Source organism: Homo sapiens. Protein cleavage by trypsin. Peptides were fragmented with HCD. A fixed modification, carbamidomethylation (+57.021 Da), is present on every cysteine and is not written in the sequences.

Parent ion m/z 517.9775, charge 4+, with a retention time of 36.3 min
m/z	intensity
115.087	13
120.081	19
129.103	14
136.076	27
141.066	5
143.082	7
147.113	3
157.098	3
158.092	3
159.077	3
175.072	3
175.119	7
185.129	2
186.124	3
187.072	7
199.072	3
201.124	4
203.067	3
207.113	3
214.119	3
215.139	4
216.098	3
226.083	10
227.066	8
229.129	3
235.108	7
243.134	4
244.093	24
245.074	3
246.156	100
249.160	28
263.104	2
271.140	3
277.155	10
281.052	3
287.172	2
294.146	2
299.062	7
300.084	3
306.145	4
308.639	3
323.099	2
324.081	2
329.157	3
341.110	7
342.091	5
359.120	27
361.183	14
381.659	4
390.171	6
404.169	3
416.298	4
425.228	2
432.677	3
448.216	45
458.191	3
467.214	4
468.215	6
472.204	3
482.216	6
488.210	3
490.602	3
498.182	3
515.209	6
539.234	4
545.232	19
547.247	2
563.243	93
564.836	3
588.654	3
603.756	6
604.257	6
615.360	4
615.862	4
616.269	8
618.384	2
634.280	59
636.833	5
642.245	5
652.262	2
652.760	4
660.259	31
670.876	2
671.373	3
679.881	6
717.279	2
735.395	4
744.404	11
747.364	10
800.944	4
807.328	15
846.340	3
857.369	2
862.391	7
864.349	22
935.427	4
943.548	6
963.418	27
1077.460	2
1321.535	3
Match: GDRSEDFGVNEDLADSDAR at M+1 - 0.90
Modifications: none; Elemental formula: C82H126N26O37; Explained intensity: 73%; Backbone bonds with an ion: 15 of 18; From protein: Annexin A1 (ANXA1, P04083); Residues: 186-204; Precursor neutral mass: 2067.881 Da (M+1 peak); Order taken from the database: G1-R3, S4-E5
Matched peaks:
246.156: y2
563.243: y5
634.280: y6
448.216: y4
660.259: b6
963.418: b9
359.120: int. NED
244.093: int. NE
864.349: b8
545.232: b5
120.081: imm(F)
807.328: b7
129.103: int. GV-CO
361.183: y3
747.364: y7
226.083: int. NE-H2O
616.269: y6-H2O
175.119: y1
235.108: int. DF-CO
341.110: int. NED-H2O
862.391: y8
187.072: int. AD
604.257: b11++ isotope
482.216: b9++
603.756: b11++
642.245: b6-H2O
652.760: b12-NH3++
539.234: b10++
935.427: a9
216.098: y4-NH3++
186.124: int. VN-CO
846.340: b8-H2O
432.677: b8++
308.639: y6-H2O++
404.169: b7++
214.119: int. VN
458.191: int. VNED
329.157: b3
229.129: y2-NH3
175.072: int. DS-CO
203.067: int. DS
158.092: y1-NH3
159.077: int. AD-CO
271.140: int. GVN
488.210: int. DRSE
157.098: int. GV
472.204: int. NEDL
1321.535: b12
1077.460: b10
263.104: int. DF
652.262: b12-H2O++
185.129: int. LA